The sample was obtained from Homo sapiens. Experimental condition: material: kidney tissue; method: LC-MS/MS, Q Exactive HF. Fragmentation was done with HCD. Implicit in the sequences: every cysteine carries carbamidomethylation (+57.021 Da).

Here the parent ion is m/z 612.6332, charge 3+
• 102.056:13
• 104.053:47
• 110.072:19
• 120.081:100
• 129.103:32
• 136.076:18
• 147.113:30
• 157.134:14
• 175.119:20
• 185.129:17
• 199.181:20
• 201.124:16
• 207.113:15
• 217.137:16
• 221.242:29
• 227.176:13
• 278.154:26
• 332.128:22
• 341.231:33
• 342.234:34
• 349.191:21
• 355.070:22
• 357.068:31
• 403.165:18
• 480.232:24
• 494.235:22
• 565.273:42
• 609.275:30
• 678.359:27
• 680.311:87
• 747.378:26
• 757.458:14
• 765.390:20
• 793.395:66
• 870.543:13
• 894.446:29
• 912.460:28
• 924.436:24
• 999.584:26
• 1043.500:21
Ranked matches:
* VEHQAISFMLAEMAMK - 0.99
Calculated monoisotopic mass: 1834.8780 Da; Protein match: Medium-chain specific acyl-CoA dehydrogenase, mitochondrial (ACADM, P11310); Taxon: Homo sapiens; Observed mass: 1834.878 Da; Order taken from the database: V1-Q4
Peaks accounted for:
102.056	Imm-E
104.053	Imm-M
110.072	Imm-H
120.081	Imm-F
129.103	y1-H2O
147.113	y1
157.134	int AI-CO
185.129	int AI
201.124	a2
278.154	y2
332.128	int AEM
349.191	y3
403.165	int AEMA
480.232	y4
494.235	b4
565.273	b5
609.275	y5
678.359	b6
680.311	y6
747.378	b7-H2O
765.390	b7
793.395	y7
894.446	b8-H2O
912.460	b8
924.436	y8
1043.500	b9